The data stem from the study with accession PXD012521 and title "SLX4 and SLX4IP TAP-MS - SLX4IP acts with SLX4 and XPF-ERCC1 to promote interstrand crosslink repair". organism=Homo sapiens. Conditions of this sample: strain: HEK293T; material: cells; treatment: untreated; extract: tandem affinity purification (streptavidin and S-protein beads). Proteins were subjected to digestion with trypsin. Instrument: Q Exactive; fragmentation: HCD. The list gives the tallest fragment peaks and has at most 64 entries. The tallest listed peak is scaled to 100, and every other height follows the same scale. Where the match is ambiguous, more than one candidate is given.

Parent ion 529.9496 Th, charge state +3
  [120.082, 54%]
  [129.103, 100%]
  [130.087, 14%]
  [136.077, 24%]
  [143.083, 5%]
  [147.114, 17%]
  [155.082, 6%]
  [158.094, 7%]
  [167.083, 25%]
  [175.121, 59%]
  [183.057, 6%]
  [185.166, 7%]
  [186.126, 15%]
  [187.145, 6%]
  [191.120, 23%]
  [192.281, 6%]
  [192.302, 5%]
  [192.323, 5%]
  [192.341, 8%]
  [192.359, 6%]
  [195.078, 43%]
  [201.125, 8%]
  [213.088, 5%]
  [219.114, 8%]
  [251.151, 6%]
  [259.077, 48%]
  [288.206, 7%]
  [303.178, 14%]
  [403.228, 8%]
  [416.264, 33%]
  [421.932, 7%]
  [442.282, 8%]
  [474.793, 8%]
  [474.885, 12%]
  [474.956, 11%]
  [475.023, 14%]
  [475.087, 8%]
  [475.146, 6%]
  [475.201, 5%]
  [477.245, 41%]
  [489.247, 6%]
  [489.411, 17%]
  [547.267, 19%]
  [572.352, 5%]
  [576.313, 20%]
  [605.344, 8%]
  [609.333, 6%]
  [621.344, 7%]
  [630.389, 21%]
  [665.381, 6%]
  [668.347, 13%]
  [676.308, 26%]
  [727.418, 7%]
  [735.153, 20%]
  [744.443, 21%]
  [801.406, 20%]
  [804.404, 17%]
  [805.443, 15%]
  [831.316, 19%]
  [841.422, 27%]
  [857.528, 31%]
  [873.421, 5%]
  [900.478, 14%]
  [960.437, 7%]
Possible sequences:
1. [Gln->pyro-Glu]-QM[Oxidation]ADTGKLNTLLQR (confidence 0.99)
Modified residues: cyclisation to pyroglutamate on the N-terminus and oxidation on M2 | Formula: C66H114N20O23S | Monoisotopic mass: 1586.8086 Da | Precursor error: +11.5 ppm | Explained intensity: 27% | Backbone bonds with an ion: 7 of 13 | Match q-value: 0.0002 | Residues whose order the peaks leave open: Q1-M2, A3-D4, T5-K7, N9-L11
Explained peaks: 175.121 is y_1, 259.077 is b_2, 195.078 is b_2-CH4SO, 416.264 is y_3, 857.528 is y_7, 744.443 is y_6, 303.178 is y_2, 158.094 is y_1-NH3, 727.418 is y_6-NH3, 621.344 is y_11-NH3++, 665.381 is y_12++, 572.352 is y_10++
Apparently also in the isolation window: KSDIDEIVLVGGSTR (3+), giving 477.245 is y_5, 576.313 is y_6, 801.406 is b_7, 900.478 is b_8